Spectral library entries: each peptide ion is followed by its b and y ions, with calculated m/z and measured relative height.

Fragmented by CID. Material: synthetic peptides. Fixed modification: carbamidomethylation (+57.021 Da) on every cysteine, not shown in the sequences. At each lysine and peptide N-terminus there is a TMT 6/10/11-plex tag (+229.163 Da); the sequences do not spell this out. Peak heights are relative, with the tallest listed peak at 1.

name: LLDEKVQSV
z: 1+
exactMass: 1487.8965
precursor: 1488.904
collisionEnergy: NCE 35
m/z (Th)  rel_int   label
-----------------------------
456.338   0.030     b2
571.365   0.270     b3
700.408   0.100     b4
789.503   0.190     y5
918.546   0.650     y6
1033.573  0.160     y7
1057.666  0.990     b5
1146.657  0.210     y8
1156.734  0.980     b6
1284.793  1.000     b7
1371.825  0.420     b8

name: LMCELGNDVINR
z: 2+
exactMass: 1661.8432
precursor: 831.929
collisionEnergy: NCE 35
m/z (Th)  rel_int   label
-----------------------------
289.162   0.037     y2
343.254   0.259     b1
402.246   0.086     y3
474.295   0.235     b2
501.314   1.000     y4
515.270   0.037     y9²⁺
616.341   0.086     y5
634.325   0.111     b3
660.805   0.025     y11²⁺
730.384   0.037     y6
763.368   0.333     b4
787.406   0.271     y7
876.452   0.185     b5
900.490   0.222     y8
933.474   0.074     b6
1029.532  0.086     y9
1047.516  0.074     b7
1162.543  0.444     b8
1189.563  0.136     y10
1261.612  0.062     b9
1320.604  0.136     y11
1374.696  0.037     b10
1488.739  0.037     b11

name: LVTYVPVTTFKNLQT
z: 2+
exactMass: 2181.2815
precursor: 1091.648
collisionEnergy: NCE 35
m/z (Th)  rel_int   label
-----------------------------
343.254   0.328     b1
442.323   0.531     b2
543.370   0.641     b3
640.874   0.031     y9²⁺
689.401   0.297     y10²⁺
706.434   1.000     b4
738.935   0.031     y11²⁺
805.502   0.516     b5
820.466   0.078     y12²⁺
832.509   0.078     y5
854.526   0.141     b11²⁺
902.555   0.203     b6
911.548   0.062     b12²⁺
920.525   0.109     y14²⁺
979.577   0.047     y6
1001.623  0.047     b7
1032.119  0.016     b14²⁺
1102.671  0.047     b8
1181.673  0.141     y8
1280.741  0.172     y9
1377.794  0.234     y10
1476.862  0.844     y11
1639.926  0.062     y12
1740.973  0.078     y13
1840.042  0.031     y14

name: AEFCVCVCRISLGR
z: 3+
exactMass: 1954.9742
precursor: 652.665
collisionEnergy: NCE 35
m/z (Th)  rel_int   label
-----------------------------
232.140   0.044     y2
273.174   0.044     y5²⁺
301.207   0.133     b1
345.224   0.067     y3
351.224   0.022     y6²⁺
430.250   0.355     b2
431.240   0.089     y7²⁺
432.257   0.222     y4
480.774   0.089     y8²⁺
545.341   0.311     y5
560.789   0.067     y9²⁺
577.318   0.267     b3
610.324   0.156     y10²⁺
690.339   0.089     y11²⁺
701.442   0.022     y6
706.328   0.355     b9²⁺
737.349   0.467     b4
762.870   0.133     b10²⁺
763.873   0.667     y12²⁺
806.386   0.467     b11²⁺
828.394   0.378     y13²⁺
836.417   0.355     b5
861.472   0.022     y7
862.928   0.200     b12²⁺
891.439   1.000     b13²⁺
996.448   0.200     b6
1095.516  0.111     b7
1120.571  0.022     y9
1255.547  0.022     b8

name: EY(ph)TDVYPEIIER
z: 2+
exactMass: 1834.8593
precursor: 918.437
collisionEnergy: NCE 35
m/z (Th)  rel_int   label
-----------------------------
304.162   0.060     y2
359.213   0.060     b1
417.246   0.060     y3
460.248   0.030     y7²⁺
530.330   0.250     y4
602.242   0.080     b2
617.819   0.010     y10²⁺
659.372   0.070     y5
703.290   0.070     b3
739.334   0.070     y11²⁺
756.425   0.690     y6
818.317   1.000     b4
1018.557  0.770     y8
1080.449  0.730     b6
1133.584  0.080     y9
1177.502  0.020     b7
1234.631  0.080     y10
1306.544  0.160     b8
1419.628  0.070     b9
1477.661  0.080     y11
1532.712  0.080     b10
1661.755  0.130     b11

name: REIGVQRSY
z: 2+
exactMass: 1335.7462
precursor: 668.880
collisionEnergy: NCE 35
m/z (Th)  rel_int   label
-----------------------------
269.113   0.020     y2
343.213   0.020     b4²⁺
355.185   0.010     y6²⁺
386.271   0.180     b1
392.748   0.020     b5²⁺
425.214   0.030     y3
456.777   0.090     b6²⁺
515.314   0.110     b2
534.827   0.510     b7²⁺
553.273   0.030     y4
578.343   1.000     b8²⁺
628.398   0.060     b3
652.341   0.100     y5
685.419   0.030     b4
709.363   0.050     y6
784.488   0.060     b5
822.447   0.230     y7
912.546   0.090     b6
951.489   0.240     y8

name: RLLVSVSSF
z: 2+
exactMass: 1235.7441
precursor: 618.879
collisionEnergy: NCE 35
m/z (Th)  rel_int   label
-----------------------------
253.118   0.140     y2
340.150   0.070     y3
356.258   0.090     b4²⁺
386.271   0.110     b1
399.774   0.310     b5²⁺
439.219   0.020     y4
449.308   0.370     b6²⁺
492.824   0.750     b7²⁺
499.355   0.040     b2
526.251   0.060     y5
536.340   1.000     b8²⁺
612.439   0.080     b3
711.508   0.230     b4
798.540   0.160     b5
851.487   0.030     y8
897.608   0.410     b6
984.640   0.230     b7
1071.672  0.080     b8

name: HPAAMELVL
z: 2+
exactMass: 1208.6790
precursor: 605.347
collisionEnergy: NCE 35
m/z (Th)  rel_int   label
-----------------------------
367.229   0.020     b1
369.202   0.020     b5²⁺
433.723   0.270     b6²⁺
490.265   1.000     b7²⁺
535.319   0.020     b3
539.799   0.770     b8²⁺
737.397   0.020     b5
843.464   0.010     y8
866.439   0.030     b6
979.523   0.040     b7

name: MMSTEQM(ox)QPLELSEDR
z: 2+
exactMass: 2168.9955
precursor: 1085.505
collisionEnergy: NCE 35
m/z (Th)  rel_int   label
-----------------------------
361.211   0.222     b1
492.251   0.222     b2
506.221   0.222     y4
579.283   0.222     b3
619.305   0.556     y5
680.331   0.222     b4
748.347   0.222     y6
809.373   0.667     b5
937.432   0.667     b6
958.484   1.000     y8
1212.526  0.556     b8
1233.578  0.111     y10
1361.637  0.111     y11
1422.663  0.222     b10
1551.705  0.222     b11
1664.790  0.111     b12
1678.759  0.222     y14
1809.799  0.111     y15
1995.891  0.222     b15

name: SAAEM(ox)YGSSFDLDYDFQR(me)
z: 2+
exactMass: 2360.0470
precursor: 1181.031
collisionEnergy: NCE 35
m/z (Th)  rel_int   label
-----------------------------
388.239   0.050     b2
459.276   0.170     b3
464.262   0.490     y3
579.289   0.070     y4
588.319   0.330     b4
616.783   0.050     y9²⁺
660.299   0.010     y10²⁺
732.326   0.050     y12²⁺
735.354   0.120     b5
742.352   1.000     y5
813.857   0.040     y13²⁺
857.379   0.210     y6
887.375   0.050     y14²⁺
898.418   0.190     b6
951.896   0.100     y15²⁺
955.439   0.150     b7
970.463   0.920     y7
1022.933  0.070     y17²⁺
1042.471  0.240     b8
1085.490  0.290     y8
1129.503  0.200     b9
1232.558  0.220     y9
1276.572  0.060     b10
1319.590  0.240     y10
1391.599  0.560     b11
1406.622  0.150     y11
1463.644  0.370     y12
1504.683  0.120     b12
1619.710  0.550     b13
1626.707  0.200     y13
1773.742  0.140     y14
1782.773  0.110     b14
1897.800  0.300     b15
1902.785  0.080     y15
1973.822  0.050     y16

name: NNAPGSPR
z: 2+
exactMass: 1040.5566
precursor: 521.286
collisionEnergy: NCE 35
m/z (Th)  rel_int   label
-----------------------------
175.119   0.220     y1
208.616   0.020     y4²⁺
257.143   0.020     y5²⁺
272.172   0.240     y2
292.661   0.030     y6²⁺
344.213   0.260     b1
349.683   0.030     y7²⁺
359.204   0.060     y3
416.225   0.110     y4
458.256   0.750     b2
529.293   0.800     b3
584.315   0.400     y6
626.346   0.070     b4
683.367   0.210     b5
698.358   0.480     y7
770.399   1.000     b6
867.452   0.170     b7

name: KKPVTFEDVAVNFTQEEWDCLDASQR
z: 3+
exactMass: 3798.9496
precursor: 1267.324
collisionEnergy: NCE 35
m/z (Th)  rel_int   label
-----------------------------
390.210   0.020     y3
461.247   0.160     y4
472.847   0.020     b2²⁺
570.907   0.060     b4²⁺
576.274   0.070     y5
587.428   0.020     b1
621.431   0.020     b5²⁺
689.358   0.030     y6
694.965   0.020     b6²⁺
704.794   0.010     y11²⁺
759.487   0.100     b7²⁺
817.000   1.000     b8²⁺
819.347   0.020     y13²⁺
849.388   0.280     y7
866.534   0.360     b9²⁺
892.881   0.020     y14²⁺
902.053   0.610     b10²⁺
944.686   0.070     b2
949.902   0.030     y15²⁺
951.587   0.760     b11²⁺
964.415   0.140     y8
999.437   0.060     y16²⁺
1008.608  0.370     b12²⁺
1034.955  0.010     y17²⁺
1041.739  0.010     b3
1082.143  0.340     b13²⁺
1084.489  0.040     y18²⁺
1132.667  0.260     b14²⁺
1140.807  0.060     b4
1142.003  0.050     y19²⁺
1150.495  0.190     y9
1196.696  0.240     b15²⁺
1206.524  0.030     y20²⁺
1241.855  0.080     b5
1279.537  0.090     y10
1325.738  0.300     b17²⁺
1380.116  0.020     y23²⁺
1388.923  0.040     b6
1408.580  0.120     y11
1418.778  0.060     b18²⁺
1428.643  0.020     y24²⁺
1476.292  0.540     b19²⁺
1517.966  0.040     b7
1536.638  0.080     y12
1556.307  0.040     b20²⁺
1632.993  0.080     b8
1637.686  0.170     y13
1670.362  0.570     b22²⁺
1732.061  0.080     b9
1749.397  0.060     b24²⁺
1784.754  0.140     y14
1803.098  0.050     b10
1813.426  0.100     b25²⁺
1898.797  0.190     y15
1902.167  0.130     b11
1997.866  0.050     y16